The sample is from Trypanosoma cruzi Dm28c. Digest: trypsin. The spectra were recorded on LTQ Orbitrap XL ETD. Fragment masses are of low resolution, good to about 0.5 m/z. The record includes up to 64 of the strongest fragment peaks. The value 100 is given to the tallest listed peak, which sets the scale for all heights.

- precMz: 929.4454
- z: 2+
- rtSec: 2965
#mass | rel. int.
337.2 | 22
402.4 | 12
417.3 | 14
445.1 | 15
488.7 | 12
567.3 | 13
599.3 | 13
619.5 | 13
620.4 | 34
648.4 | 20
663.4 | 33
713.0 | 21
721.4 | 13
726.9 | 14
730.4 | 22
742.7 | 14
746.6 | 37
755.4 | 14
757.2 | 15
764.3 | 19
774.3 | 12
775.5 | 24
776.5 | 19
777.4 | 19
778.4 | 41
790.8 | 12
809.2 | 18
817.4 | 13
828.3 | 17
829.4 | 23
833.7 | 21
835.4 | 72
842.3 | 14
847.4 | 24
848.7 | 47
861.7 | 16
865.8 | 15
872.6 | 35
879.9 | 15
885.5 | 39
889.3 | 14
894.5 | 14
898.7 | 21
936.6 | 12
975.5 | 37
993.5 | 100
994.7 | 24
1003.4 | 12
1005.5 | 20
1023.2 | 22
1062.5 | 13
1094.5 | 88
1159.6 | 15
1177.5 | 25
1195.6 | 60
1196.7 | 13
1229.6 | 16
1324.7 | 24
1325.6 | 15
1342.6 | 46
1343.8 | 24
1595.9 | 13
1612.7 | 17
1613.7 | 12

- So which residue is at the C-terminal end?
  Arginine, symbol R.

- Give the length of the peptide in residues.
  It has 19 residues.

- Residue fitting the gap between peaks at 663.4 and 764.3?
  The gap comes to 100.9. The residue that fits is threonine (T), residue mass 101.0.

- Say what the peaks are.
  y4: 402.4
y6: 620.4
y7: 721.4
y8: 778.4
y9: 835.4
y10: 936.6
y11: 993.5
y12: 1094.5
y13: 1195.6
y14: 1342.6
y18^2: 879.9
b4: 417.3
b6: 663.4
b7: 764.3
b17: 1612.7
y9-H2O: 817.4
y14-H2O: 1324.7
b8-H2O: 847.4
b10-H2O: 1005.5
b11-H2O: 1062.5
a9: 894.5
y11 M+1: 994.7
y13 M+1: 1196.7
y14 M+1: 1343.8
b17 M+1: 1613.7

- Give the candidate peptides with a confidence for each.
  VDMAVFTTGTGGTM(+15.99)AGVAR
Chance of being right: 0.99
Alternative assignments: none close

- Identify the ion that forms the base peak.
  m/z 993.5: y11, the last 11 residues (GTGGTMAGVAR), charge 1+.

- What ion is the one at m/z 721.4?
  Ion: y7. m/z: 721.4. Corresponds to the last 7 residues (TMAGVAR), charge 1+.

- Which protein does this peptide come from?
  cystathionine beta-synthase (C3747_207g93, A0A2V2VVZ5), residues 235 to 253; it is shared, with other genes numbering 24.